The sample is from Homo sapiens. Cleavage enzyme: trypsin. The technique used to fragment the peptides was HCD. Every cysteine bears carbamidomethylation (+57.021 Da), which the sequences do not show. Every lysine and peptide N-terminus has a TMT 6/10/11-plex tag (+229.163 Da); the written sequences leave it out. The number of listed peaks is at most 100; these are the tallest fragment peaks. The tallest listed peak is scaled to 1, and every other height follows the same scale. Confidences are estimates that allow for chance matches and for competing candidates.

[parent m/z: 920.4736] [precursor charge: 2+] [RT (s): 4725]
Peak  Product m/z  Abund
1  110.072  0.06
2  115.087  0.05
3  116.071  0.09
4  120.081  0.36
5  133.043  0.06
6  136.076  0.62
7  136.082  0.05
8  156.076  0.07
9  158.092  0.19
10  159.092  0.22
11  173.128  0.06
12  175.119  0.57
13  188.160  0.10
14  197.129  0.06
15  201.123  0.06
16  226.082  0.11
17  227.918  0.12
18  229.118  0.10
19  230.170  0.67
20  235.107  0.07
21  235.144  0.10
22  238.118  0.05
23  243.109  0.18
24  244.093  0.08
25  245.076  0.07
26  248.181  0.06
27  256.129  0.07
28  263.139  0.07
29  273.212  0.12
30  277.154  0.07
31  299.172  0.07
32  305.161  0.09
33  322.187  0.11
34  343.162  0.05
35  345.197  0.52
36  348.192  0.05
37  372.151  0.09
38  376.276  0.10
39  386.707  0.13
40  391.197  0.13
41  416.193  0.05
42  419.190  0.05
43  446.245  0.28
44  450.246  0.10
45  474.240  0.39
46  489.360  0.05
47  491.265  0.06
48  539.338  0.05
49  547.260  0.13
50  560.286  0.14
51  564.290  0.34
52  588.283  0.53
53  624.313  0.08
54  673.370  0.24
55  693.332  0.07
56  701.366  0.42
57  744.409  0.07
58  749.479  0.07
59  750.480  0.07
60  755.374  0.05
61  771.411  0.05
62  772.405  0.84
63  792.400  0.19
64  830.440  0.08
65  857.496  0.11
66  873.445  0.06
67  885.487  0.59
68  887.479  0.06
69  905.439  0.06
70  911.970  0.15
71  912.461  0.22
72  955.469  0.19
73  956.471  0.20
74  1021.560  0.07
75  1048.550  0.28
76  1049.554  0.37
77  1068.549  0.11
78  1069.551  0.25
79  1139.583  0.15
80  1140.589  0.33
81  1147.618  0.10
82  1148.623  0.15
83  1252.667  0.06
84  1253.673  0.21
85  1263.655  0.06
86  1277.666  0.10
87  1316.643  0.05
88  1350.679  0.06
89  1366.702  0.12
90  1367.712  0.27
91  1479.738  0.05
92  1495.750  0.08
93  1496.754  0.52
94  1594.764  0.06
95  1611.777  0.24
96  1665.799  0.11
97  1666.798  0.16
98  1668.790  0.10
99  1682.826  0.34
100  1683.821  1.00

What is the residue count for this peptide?
Peptide length = 13 residues.

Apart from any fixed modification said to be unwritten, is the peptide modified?
No modification to report.

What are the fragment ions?
ion	m/z
y1 +R	175.12
y2 +F	322.19
y3 +Q	450.25
y4 +N	564.29
y5 +E	693.33
y6 +V	792.40
y7 +Y	955.47
y8 +L	1068.55
y9 +A	1139.58
y10 +L	1252.67
y11 +N	1366.70
y12 +E	1495.75
b1 +D	345.20
b2 +E	474.24
b3 +N	588.28
b4 +L	701.37
b5 +A	772.41
b6 +L	885.49
b7 +Y	1048.55
b8 +V	1147.62
y1-NH3	158.09
y2-NH3	305.16
y4-NH3	547.26
b5-NH3	755.37
a2	446.25
a3	560.29
a4	673.37
a5	744.41
a6	857.50
precursor-NH3++	911.97
VE-CO internal	201.12
EN-H2O internal	226.08
VE internal	229.12
YV-CO internal	235.14
NQ internal	243.11
EN internal	244.09
YV internal	263.14
LY internal	277.15
NLA internal	299.17
VEN internal	343.16
ALY internal	348.19
ENQ internal	372.15
imm. F	120.08
imm. Y	136.08
cleaved tag	230.17
y7 13C	956.47

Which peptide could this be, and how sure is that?
* DENLALYVENQFR, 99%

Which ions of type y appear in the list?
y1, y2, y3, y4, y5, y6, y7, y8, y9, y10, y11 and y12.

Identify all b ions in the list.
b1, b2, b3, b4, b5, b6, b7 and b8.

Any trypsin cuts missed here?
It has none.

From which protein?
Transferrin receptor protein 1 (TFRC, P02786), residues 162 to 174.